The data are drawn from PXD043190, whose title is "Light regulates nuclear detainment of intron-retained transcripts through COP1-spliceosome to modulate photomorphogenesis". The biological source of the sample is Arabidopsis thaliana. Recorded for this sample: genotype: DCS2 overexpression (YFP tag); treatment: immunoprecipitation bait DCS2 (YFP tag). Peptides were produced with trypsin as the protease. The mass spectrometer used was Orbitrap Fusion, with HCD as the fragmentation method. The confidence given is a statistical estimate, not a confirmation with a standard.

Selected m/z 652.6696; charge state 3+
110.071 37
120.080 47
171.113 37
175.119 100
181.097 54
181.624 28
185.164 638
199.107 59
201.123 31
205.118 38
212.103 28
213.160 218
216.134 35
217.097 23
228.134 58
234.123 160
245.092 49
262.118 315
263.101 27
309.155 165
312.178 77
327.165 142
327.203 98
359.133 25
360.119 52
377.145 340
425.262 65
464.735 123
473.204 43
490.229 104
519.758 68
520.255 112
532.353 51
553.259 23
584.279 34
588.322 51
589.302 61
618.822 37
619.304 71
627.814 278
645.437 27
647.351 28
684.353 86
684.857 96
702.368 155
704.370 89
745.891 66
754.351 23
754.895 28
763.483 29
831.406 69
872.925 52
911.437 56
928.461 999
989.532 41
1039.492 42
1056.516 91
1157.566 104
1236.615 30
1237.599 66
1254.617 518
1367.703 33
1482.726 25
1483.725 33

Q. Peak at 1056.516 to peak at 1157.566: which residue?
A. Gap 101.050: threonine (T), residue mass 101.048.

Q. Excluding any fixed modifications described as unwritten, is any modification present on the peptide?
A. None to report.

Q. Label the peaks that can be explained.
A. y7 (928.461); a2 (185.164); b11 (1254.617); int(NFD) (377.145); int(NF) (262.118); y10^2 (627.814); b2 (213.160); int(PTQ-H2O) (309.155); int(NF-CO) (234.123); y5 (702.368); int(PTQ) (327.165); y7^2 (464.735); y8-NH3^2 (520.255); y9 (1157.566); int(INFD) (490.229); y1 (175.119); b3 (327.203); y11^2 M+1 (684.857); y8 (1056.516); y11^2 (684.353); y2 (312.178); y10-NH3^2 (619.304); y6 (831.406); y8-H2O^2 (519.758); b11-NH3 (1237.599); y3 (425.262); b5 (589.302); int(PT) (199.107); int(IN) (228.134); y7-NH3 (911.437); int(PT-H2O) (181.097); y4 (588.322); immonium F (120.080); y8-NH3 (1039.492); int(PT-CO) (171.113); immonium H (110.071); y11 (1367.703); y12 M+1 (1483.725); b11-H2O (1236.615); int(FD) (263.101); y12 (1482.726); int(PENYLH) (754.351); int(PTQPE) (553.259)

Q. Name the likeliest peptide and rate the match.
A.
  VINFDLPTQPENYLHR | 99%

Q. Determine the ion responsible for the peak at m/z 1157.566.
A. At m/z 1157.566: y9, corresponding to the last 9 residues (TQPENYLHR), charge 1+.

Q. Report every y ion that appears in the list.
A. y1, y2, y3, y4, y5, y6, y7, y8, y9, y10, y11 and y12.

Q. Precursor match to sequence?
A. By calculation the m/z is 652.6706, which means an error of -1.6 ppm.

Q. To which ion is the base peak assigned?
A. m/z 928.461 is identified as y7, representing the last 7 residues (PENYLHR), charge 1+.